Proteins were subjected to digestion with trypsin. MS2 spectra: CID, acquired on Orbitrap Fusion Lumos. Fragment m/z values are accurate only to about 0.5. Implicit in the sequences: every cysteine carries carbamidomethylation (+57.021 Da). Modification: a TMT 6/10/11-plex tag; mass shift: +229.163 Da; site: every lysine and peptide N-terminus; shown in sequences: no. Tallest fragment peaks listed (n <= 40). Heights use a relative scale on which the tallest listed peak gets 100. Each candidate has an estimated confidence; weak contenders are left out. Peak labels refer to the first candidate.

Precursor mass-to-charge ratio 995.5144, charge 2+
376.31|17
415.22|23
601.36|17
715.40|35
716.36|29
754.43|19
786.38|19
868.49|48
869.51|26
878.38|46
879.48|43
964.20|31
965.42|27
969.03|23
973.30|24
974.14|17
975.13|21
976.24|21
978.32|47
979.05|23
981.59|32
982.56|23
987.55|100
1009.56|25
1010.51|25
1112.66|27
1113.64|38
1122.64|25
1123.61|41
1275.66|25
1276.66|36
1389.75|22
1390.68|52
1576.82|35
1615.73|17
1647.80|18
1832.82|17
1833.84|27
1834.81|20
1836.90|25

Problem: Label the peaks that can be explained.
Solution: 376.31 [y1 +K], 754.43 [y4 +NYT], 868.49 [y5 +N], 981.59 [y6 +L], 1112.66 [y7 +M], 1275.66 [y8 +Y], 1389.75 [y9 +N], 415.22 [b2 +NA], 601.36 [b3 +W], 715.40 [b4 +N], 878.38 [b5 +Y], 1009.56 [b6 +M], 1122.64 [b7 +L], 869.51 [y5 isotope], 982.56 [y6 isotope]

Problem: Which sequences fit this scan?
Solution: NAWNYMLNNYTK
Estimated probability: 99%
Alternatives: -

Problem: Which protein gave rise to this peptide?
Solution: Methylsterol monooxygenase 1 (MSMO1, Q15800), residues 35 to 46.